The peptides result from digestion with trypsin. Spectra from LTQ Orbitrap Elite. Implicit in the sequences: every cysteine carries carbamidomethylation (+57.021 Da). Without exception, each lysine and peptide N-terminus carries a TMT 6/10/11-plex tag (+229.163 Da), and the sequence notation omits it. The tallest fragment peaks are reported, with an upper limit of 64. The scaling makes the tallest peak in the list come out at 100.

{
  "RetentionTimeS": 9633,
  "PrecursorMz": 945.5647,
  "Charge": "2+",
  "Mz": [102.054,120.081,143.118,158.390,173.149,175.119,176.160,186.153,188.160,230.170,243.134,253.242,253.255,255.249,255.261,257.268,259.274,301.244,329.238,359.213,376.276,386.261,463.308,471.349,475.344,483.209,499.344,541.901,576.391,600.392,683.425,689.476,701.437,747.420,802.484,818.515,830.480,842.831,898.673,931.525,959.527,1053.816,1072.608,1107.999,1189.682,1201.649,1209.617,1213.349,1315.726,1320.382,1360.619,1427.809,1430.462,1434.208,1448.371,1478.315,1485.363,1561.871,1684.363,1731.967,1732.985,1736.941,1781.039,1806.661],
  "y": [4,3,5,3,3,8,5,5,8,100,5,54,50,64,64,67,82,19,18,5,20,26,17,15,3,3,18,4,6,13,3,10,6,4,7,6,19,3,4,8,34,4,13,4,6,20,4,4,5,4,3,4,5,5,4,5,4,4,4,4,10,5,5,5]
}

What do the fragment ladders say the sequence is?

The neutral mass is 1889.115 Da for the 2+ precursor at m/z 945.5647.

y series read C-terminus first; origin at water plus a proton (19.018):
y1 376.276: +357.258 = K(+229.16)
y2 463.308: +87.032 = S
y3 576.391: +113.083 = L/I
y4 689.476: +113.085 = L/I
y5 818.515: +129.039 = E
y(n) 1189.682: +371.167 = an open gap
Gap between the last y ion and the whole peptide (MH+): 700.44 = an open gap

The b-ion series, read from the N-terminus, with a start of 1.007 (one proton):
b1 329.238: +328.231 = V with the terminal +229.16
b2 386.261: +57.023 = G
b3 499.344: +113.083 = L/I
b4 600.392: +101.048 = T
b5 701.437: +101.045 = T
b6 830.480: +129.043 = E
b7 959.527: +129.047 = E
b8 1072.608: +113.081 = L/I
b9 1201.649: +129.041 = E
b11 1427.809: +226.160 = a mass that would fit L/I + L/I
Subtracting water and the last b ion from MH+: 444.30 = a mass that would fit K(+229.16) + S

It matches VGLTTEELELLSK, which is 1889.113 Da by calculation. The ladders do not distinguish L from I.

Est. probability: 0.99
Identified fragments:
- 376.276: y1
- 463.308: y2
- 576.391: y3
- 689.476: y4
- 818.515: y5
- 1189.682: y8
- 329.238: b1
- 386.261: b2
- 499.344: b3
- 600.392: b4
- 701.437: b5
- 830.480: b6
- 959.527: b7
- 1072.608: b8
- 1201.649: b9
- 1427.809: b11
- 683.425: b5-H2O
- 301.244: a1
- 471.349: a3
- 802.484: a6
- 931.525: a7
- 102.054: imm. E
- 230.170: cleaved tag